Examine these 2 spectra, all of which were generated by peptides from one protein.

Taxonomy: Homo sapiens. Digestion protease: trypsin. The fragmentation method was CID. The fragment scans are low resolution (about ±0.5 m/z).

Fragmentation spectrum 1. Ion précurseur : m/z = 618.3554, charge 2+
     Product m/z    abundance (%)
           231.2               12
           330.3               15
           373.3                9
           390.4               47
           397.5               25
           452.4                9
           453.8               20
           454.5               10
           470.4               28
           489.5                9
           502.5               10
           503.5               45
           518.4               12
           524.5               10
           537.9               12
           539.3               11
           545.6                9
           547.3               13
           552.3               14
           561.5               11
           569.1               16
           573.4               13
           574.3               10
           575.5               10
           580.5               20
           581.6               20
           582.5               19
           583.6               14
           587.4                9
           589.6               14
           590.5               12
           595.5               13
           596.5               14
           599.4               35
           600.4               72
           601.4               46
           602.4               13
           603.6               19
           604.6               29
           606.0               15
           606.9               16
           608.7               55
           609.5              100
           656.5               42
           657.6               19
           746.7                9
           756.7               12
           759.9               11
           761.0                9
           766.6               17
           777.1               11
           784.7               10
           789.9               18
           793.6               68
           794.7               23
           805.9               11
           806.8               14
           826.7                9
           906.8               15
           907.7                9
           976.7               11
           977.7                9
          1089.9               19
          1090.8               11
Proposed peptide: TEVIHGEPIIK [near certain]
Matched peaks: 609.5 precursor-H2O²⁺, 793.6 y7, 503.5 y9²⁺, 656.5 y6, 599.4 y5, 470.4 y4, 397.5 y7²⁺, 794.7 y7 iso1, 580.5 b5, 657.6 y6 iso1, 1089.9 b10, 766.6 b7, 906.8 y8, 330.3 b3, 231.2 b2, 976.7 b9, 1090.8 b10 iso1, 373.3 y3, 452.4 y4-H2O, 907.7 y8 iso1

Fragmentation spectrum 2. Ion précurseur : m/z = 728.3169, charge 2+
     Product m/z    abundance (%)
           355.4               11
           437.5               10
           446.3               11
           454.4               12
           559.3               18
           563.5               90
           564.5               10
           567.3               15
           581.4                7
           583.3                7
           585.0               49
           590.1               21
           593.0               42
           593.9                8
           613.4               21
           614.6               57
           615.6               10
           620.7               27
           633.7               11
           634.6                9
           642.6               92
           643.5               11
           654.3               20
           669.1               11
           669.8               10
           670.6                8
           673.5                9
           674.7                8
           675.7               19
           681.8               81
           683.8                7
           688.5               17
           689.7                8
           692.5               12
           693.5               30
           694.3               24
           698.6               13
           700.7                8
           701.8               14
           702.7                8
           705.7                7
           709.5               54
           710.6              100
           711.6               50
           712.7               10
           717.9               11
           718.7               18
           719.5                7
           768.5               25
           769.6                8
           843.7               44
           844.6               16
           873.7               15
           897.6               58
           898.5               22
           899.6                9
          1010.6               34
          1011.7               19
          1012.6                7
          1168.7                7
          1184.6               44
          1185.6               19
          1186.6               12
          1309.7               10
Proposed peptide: TAVC[Propionamide]IENSC[Carbamidomethyl]MEK [very likely]
Matched peaks: 642.6 y10²⁺, 897.6 y7, 1184.6 y9, 593.0 y9²⁺, 1010.6 y8, 768.5 y6, 898.5 y7 iso1, 654.3 y5, 1185.6 y9 iso1, 1011.7 y8 iso1, 559.3 b5, 688.5 b6, 567.3 y4, 446.3 b4, 1309.7 b11, 769.6 y6 iso1

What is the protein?
Periostin (POSTN, Q15063).

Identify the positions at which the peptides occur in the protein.
TAVCIENSCMEK (464-475), TEVIHGEPIIK (721-731).

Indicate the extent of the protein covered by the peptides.
They cover 3% of the protein, 23 of its 836 residues.